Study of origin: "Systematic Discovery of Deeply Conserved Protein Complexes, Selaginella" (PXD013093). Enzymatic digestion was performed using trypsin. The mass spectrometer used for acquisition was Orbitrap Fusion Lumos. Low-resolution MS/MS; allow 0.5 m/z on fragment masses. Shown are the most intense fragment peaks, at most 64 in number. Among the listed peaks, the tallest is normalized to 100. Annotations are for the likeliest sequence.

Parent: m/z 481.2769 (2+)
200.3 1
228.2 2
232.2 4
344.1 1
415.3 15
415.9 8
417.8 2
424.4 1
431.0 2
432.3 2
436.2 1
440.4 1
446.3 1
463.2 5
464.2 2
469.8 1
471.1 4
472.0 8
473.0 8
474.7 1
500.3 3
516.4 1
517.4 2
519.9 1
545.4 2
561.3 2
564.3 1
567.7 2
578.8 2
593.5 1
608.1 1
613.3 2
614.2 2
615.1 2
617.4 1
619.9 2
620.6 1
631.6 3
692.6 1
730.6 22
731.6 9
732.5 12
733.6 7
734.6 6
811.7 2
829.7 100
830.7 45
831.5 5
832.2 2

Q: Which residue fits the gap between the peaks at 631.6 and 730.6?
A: The peaks are 99.0 apart, matching valine (V) with residue mass 99.1.

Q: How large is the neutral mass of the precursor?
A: By the relation M = (m/z − 1.00728) × 2, M is 960.539 Da.

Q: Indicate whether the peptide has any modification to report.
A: No, there is none to report.

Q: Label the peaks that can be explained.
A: 232.2: y(2) +VN | 631.6: b(5) | 730.6: b(6) +V | 829.7: b(7) +V | 415.3: b(7)²⁺ | 811.7: b(7)-H2O | 731.6: b(6) M+1 | 830.7: b(7) M+1

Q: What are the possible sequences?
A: RLVFDVVN (99%)

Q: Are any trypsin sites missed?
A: Yes; the enzyme missed 1, after R1.

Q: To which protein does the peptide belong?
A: Cytochrome c domain-containing protein (SELMODRAFT_131419, D8T433), residues 289 to 296; number of other genes with the same peptide: 1.

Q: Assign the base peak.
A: Ion: b(7). m/z: 829.7. Corresponds to the first 7 residues (RLVFDVV), charge 1+.

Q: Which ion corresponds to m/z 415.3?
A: m/z 415.3 corresponds to b(7)²⁺, i.e. the first 7 residues (RLVFDVV), charge 2+.